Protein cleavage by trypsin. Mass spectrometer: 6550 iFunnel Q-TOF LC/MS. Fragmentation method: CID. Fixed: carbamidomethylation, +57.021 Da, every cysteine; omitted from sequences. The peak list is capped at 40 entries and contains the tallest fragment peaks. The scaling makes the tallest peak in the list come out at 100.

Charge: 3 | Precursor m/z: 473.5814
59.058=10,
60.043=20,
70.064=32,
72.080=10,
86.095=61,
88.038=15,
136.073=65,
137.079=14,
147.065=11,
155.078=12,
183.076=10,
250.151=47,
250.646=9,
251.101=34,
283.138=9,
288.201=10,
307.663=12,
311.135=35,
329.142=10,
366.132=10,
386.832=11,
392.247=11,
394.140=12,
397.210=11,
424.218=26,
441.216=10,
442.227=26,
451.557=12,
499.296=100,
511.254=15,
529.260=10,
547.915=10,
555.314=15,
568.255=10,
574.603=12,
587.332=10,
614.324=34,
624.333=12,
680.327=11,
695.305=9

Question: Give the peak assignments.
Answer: 499.296 is y4, 136.073 is Y immonium, 86.095 is L/I immonium, 250.151 is y4²⁺, 311.135 is b4-H2O, 614.324 is y5, 251.101 is int. SY, 70.064 is P immonium, 442.227 is b5, 424.218 is b5-H2O, 555.314 is b6, 88.038 is D immonium, 624.333 is b7-H2O, 307.663 is y5²⁺, 183.076 is b2-H2O, 288.201 is y2, 329.142 is b4

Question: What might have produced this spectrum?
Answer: EAGALLSYDPNLR
Estimated probability: 99%
Alternatives: -

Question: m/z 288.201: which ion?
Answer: m/z 288.201 is y2: the last 2 residues (LR), charge 1+.

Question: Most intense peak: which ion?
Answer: m/z: 499.296 | Ion: y4 | Description: the last 4 residues (PNLR), charge 1+